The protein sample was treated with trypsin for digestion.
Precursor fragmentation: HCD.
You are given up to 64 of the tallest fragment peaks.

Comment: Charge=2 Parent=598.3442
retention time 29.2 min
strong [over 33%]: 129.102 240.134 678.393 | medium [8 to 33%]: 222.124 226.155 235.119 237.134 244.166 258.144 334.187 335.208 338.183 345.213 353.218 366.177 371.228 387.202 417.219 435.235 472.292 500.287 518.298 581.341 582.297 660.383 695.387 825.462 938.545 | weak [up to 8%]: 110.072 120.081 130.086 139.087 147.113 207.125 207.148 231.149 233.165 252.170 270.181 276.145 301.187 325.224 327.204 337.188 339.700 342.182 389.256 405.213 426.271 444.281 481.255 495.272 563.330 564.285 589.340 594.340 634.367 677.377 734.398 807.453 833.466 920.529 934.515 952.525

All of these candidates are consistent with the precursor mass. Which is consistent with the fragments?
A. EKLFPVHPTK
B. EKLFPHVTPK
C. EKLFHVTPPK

B. Matched b and y ions per candidate: 10 for A, 13 for B and 10 for C.

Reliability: confident, 99%
Fragment annotation: [(147.113, "y1"), (244.166, "y2"), (345.213, "y3"), (444.281, "y4"), (581.341, "y5"), (678.393, "y6"), (339.700, "y6^2"), (825.462, "y7"), (938.545, "y8"), (258.144, "b2"), (371.228, "b3"), (518.298, "b4"), (952.525, "b8"), (129.102, "y1-H2O"), (130.086, "y1-NH3"), (226.155, "y2-H2O"), (327.204, "y3-H2O"), (426.271, "y4-H2O"), (563.330, "y5-H2O"), (660.383, "y6-H2O"), (807.453, "y7-H2O"), (920.529, "y8-H2O"), (240.134, "b2-H2O"), (353.218, "b3-H2O"), (500.287, "b4-H2O"), (734.398, "b6-H2O"), (833.466, "b7-H2O"), (934.515, "b8-H2O"), (589.340, "precursor-H2O^2"), (207.125, "internal PH-CO"), (235.119, "internal PH"), (237.134, "internal HV"), (334.187, "internal PHV"), (338.183, "internal HVT"), (389.256, "internal KLF"), (435.235, "internal PHVT"), (481.255, "internal FPHV"), (495.272, "internal LFPH"), (110.072, "immonium H"), (120.081, "immonium F")]